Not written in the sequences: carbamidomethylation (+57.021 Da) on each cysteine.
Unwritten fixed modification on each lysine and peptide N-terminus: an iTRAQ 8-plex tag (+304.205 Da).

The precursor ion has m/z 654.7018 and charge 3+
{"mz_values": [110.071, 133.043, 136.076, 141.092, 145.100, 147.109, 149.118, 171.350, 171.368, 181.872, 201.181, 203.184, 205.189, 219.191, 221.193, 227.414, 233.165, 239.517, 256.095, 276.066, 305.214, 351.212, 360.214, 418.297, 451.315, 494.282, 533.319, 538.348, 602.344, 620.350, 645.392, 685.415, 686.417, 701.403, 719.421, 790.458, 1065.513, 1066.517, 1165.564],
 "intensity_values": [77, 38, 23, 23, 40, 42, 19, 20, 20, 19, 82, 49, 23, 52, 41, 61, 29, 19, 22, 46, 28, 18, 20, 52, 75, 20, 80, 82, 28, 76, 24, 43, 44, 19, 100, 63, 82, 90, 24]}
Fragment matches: 451.315 is y1 +K, 538.348 is y2 +S, 685.415 is y3 +F, 418.297 is b1 +L, 533.319 is b2 +D, 620.350 is b3 +S, 719.421 is b4 +V, 790.458 is b5 +A, 1065.513 is b7 +CD, 602.344 is b3-18, 701.403 is b4-18, 276.066 is int CD, 133.043 is Imm-C(cam), 305.214 is tag ion, 1066.517 is b7 iso1
Peptide: LDSVACDVLFSK (very likely, 90%)
Mods: only the fixed ones | Chemical formula: C73[13C]14H144N20[15N]2O26S | Theoretical neutral mass: 1961.0753 Da | Error: +4.2 ppm | Cleavages seen: 9 of 11 | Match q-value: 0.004 | Residues the ladder does not order: C6-D7, V8-L9

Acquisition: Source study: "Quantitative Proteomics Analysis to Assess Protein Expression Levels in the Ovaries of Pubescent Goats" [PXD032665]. Origin (species): Capra hircus. The study compares ovarian protein abundance between prepubertal and pubertal goats of an indigenous breed to find proteins linked to puberty onset. Left ovaries from three prepubertal and three pubertal goats were labelled with iTRAQ, pooled and analysed together by LC-MS/MS. Sample details: strain: Anhui white goat; material: ovary; itraq mix: prepubertal and pubertal ovaries. Proteins were digested with trypsin. Acquisition was done on Q Exactive HF.